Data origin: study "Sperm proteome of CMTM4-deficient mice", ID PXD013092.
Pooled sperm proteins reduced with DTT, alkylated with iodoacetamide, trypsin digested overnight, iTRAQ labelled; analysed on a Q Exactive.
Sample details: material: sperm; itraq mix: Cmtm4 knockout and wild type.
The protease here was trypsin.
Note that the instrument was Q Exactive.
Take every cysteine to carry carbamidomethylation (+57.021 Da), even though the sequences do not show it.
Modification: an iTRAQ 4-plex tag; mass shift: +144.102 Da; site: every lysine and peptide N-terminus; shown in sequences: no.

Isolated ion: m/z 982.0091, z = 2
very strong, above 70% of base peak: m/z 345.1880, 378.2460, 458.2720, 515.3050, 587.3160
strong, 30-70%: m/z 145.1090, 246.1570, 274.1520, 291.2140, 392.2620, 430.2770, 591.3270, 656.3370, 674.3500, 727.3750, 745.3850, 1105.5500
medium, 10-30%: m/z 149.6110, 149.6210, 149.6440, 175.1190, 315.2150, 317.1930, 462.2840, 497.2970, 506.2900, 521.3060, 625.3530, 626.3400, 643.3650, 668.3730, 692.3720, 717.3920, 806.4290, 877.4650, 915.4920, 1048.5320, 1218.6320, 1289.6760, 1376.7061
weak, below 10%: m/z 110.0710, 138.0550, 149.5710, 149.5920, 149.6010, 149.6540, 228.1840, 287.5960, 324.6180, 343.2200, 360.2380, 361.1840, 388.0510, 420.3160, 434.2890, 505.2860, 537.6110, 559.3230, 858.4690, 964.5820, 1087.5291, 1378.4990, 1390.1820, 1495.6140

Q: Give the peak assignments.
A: y1 = 291.2140, y2 = 378.2460, y3 = 515.3050, y4 = 643.3650, y5 = 806.4290, y6 = 877.4650, y8 = 1048.5320, y9 = 1105.5500, y10 = 1218.6320, y11 = 1289.6760, y12 = 1376.7061, b1 = 274.1520, b2 = 345.1880, b3 = 458.2720, b4 = 587.3160, b5 = 674.3500, b6 = 745.3850, b7 = 858.4690, b8 = 915.4920, y2-H2O = 360.2380, y3-H2O = 497.2970, y4-H2O = 625.3530, y4-NH3 = 626.3400, y9-H2O = 1087.5291, b5-H2O = 656.3370, b6-H2O = 727.3750, a1 = 246.1570, a2 = 317.1930, a3 = 430.2770, a4 = 559.3230, a6 = 717.3920, immonium H = 110.0710, whole tag = 145.1090

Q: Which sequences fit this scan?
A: EAIESAIGGNAYQHSK
P(correct): 0.99

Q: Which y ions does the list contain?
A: y1, y2, y3, y4, y5, y6, y8, y9, y10, y11 and y12.

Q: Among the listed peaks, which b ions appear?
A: b1, b2, b3, b4, b5, b6, b7 and b8.

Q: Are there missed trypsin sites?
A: Zero missed sites.